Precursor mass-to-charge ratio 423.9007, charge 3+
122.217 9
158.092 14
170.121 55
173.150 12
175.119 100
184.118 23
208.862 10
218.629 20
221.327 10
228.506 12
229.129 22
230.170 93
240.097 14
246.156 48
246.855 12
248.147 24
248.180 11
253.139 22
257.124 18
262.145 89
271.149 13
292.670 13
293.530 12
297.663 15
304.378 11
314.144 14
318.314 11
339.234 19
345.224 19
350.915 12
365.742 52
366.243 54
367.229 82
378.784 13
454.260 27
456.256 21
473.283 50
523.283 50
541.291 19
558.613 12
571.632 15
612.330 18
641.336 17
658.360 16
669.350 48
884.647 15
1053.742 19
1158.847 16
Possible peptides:
- [+229.1629]-HSSAGQQVAR (near certain)
Mods: a TMT 6/10/11-plex tag on the N-terminus; Elemental formula: C49[13C]4H89N18[15N]O17; Calculated mass: 1268.6788 Da; Precursor mass error: +1.1 ppm; Share of listed intensity explained: 66%; Backbone bonds with an ion: 9 of 9; Protein match: Basement membrane-specific heparan sulfate proteoglycan core protein (HSPG2, P98160); Residues: 1936-1945; Protein's organism: Homo sapiens; Precursor neutral mass: 1268.680 Da; Order not fixed by the main ion series: none
Explained peaks: y1 175.12, y2 246.16, y3 345.22, y4 473.28, y6 658.36, b1 367.23, b1(2+) 184.12, b2 454.26, b3 541.29, b3(2+) 271.15, b4 612.33, b5 669.35, y1-NH3 158.09, y2-NH3 229.13, y4-NH3 456.26, y6-NH3 641.34, b2-H2O(2+) 218.63, b3-H2O 523.28, b3-H2O(2+) 262.15, b4-H2O(2+) 297.66, a1 339.23, int QQ 257.12, int GQQ 314.14, tag ion 230.17

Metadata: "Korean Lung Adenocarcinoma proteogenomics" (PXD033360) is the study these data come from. Taxonomy: Homo sapiens. For digestion, trypsin was used. For these measurements the instrument was Q Exactive and fragmentation was done by HCD.